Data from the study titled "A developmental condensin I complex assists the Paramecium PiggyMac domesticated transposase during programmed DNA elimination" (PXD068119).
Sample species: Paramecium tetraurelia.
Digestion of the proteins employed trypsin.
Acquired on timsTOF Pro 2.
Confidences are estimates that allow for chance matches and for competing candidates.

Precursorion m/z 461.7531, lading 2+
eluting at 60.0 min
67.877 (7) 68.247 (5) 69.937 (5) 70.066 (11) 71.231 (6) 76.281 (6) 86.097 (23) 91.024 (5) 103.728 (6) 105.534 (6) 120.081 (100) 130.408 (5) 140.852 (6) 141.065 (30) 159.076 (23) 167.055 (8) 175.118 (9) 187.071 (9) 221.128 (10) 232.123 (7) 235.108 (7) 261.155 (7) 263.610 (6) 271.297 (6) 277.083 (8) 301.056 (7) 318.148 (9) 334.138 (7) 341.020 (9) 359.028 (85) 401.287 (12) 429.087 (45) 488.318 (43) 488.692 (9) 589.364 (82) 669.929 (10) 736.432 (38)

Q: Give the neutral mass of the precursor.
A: 921.492 Da, i.e. (m/z − 1.00728) × 2.

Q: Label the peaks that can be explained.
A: 175.118 is y1 +R, 401.287 is y3 +LL, 488.318 is y4 +S, 589.364 is y5 +T, 736.432 is y6 +F, 187.071 is b2 +AD, 334.138 is b3 +F, 159.076 is a2, 86.097 is immonium L/I, 120.081 is immonium F

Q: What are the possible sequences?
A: ADFTSLLR
Probability: 99%

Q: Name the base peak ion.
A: The peak at m/z 120.081 belongs to immonium F, i.e. the immonium ion of phenylalanine.

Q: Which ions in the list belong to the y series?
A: y1, y3, y4, y5 and y6.